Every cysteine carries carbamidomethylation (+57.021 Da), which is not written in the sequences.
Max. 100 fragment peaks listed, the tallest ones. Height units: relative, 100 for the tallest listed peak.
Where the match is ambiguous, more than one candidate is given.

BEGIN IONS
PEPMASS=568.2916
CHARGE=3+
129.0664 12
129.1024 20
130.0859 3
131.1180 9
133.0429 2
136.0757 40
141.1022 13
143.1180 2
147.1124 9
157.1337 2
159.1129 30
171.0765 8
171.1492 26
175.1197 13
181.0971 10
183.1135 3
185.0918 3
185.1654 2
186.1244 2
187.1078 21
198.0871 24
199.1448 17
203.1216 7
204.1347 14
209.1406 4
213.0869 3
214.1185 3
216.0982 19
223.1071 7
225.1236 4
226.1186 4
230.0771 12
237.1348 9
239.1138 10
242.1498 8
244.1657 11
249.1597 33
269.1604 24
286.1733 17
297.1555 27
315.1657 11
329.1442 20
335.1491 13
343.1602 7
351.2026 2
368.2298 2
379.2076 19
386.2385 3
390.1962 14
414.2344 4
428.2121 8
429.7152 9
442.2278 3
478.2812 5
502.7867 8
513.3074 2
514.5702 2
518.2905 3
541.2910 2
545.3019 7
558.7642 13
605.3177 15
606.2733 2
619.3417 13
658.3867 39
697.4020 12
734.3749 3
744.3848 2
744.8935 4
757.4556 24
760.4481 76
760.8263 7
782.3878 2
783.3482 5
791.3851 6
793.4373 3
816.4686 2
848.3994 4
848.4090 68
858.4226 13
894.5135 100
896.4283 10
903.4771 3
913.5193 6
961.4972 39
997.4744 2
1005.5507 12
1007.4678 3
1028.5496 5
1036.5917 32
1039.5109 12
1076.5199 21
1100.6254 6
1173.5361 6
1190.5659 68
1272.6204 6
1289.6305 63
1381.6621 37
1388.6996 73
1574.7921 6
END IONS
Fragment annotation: 147.11 y1; 204.13 y2; 390.20 y4; 518.29 y5; 619.34 y6; 734.37 y7; 791.39 y8; 848.41 y9; 961.50 y10; 1076.52 y11; 1190.57 y12; 1289.63 y13; 1388.70 y14; 744.38 y15²⁺; 1574.79 y16; 129.07 b2; 216.10 b3; 315.17 b4; 414.23 b5; 513.31 b6; 129.10 y1-H2O; 130.09 y1-NH3; 186.12 y2-H2O; 187.11 y2-NH3; 1173.54 y12-NH3; 1272.62 y13-NH3; 198.09 b3-H2O; 297.16 b4-H2O; 386.24 a5; 230.08 internal GGD; 286.17 internal SVV; 329.14 internal VND; 343.16 internal NDL; 428.21 internal VVND; 442.23 internal VNDL
Likeliest peptide: GASVVVNDLGGDTKGEGK, probability 99%
Mods: none | Explained intensity: 43% | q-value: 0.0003 | Protein match: Peroxisomal multifunctional enzyme type 2 (NEMVEDRAFT_v1g217427, A7STV7) | Measured neutral mass: 1701.853 Da

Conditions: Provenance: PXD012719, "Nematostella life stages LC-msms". Sample: Nematostella vectensis. The peptides result from digestion with trypsin. The spectra were recorded on Q Exactive. These are deconvoluted peaks, so an ion of higher charge, the precursor included, can appear at its 1+ m/z.